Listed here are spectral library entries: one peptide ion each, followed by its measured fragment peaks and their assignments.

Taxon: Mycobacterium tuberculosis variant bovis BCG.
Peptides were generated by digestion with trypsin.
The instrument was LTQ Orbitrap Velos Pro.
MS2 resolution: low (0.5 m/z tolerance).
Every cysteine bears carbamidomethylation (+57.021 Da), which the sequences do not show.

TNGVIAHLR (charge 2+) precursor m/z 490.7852
- 175.1 : 8 = y_1+
- 203.1 : 5
- 216.1 : 6 = b_2+
- 273.1 : 9 = b_3+
- 274.2 : 3
- 278.1 : 4
- 280.0 : 4
- 288.2 : 8 = y_2+
- 300.1 : 4
- 305.2 : 3 = y_5++
- 318.1 : 3
- 326.2 : 5
- 327.2 : 12
- 343.2 : 13
- 344.2 : 9
- 345.2 : 6
- 354.4 : 7
- 355.2 : 11 = b_4-NH3+
- 372.1 : 9 = b_4+
- 373.2 : 6
- 383.3 : 27 = y_7++
- 417.6 : 5
- 422.9 : 7
- 425.3 : 18 = y_3+
- 432.5 : 4
- 435.1 : 3
- 440.6 : 13 = y_8++
- 443.9 : 6
- 446.0 : 6
- 455.1 : 7
- 456.1 : 5
- 460.3 : 3
- 463.4 : 5
- 464.5 : 7
- 467.2 : 5 = b_5-H2O+
- 468.4 : 11 = b_5-NH3+
- 472.1 : 39
- 473.1 : 35
- 474.0 : 8
- 478.2 : 4
- 481.1 : 40
- 482.1 : 100 = precursor-H2O++
- 482.8 : 15
- 496.3 : 23 = y_4+
- 497.4 : 4 = y_4+ iso1
- 539.4 : 3
- 544.3 : 4
- 573.0 : 4
- 609.4 : 79 = y_5+
- 610.4 : 17 = y_5+ iso1
- 619.3 : 11
- 637.1 : 6
- 662.4 : 7
- 663.4 : 3
- 693.4 : 4 = b_7+
- 708.6 : 8 = y_6+
- 737.4 : 5
- 765.5 : 22 = y_7+
- 766.5 : 7 = y_7+ iso1
- 777.4 : 22
- 778.4 : 9
- 779.4 : 5
- 833.4 : 6
- 850.5 : 6
ID confidence: high, 99%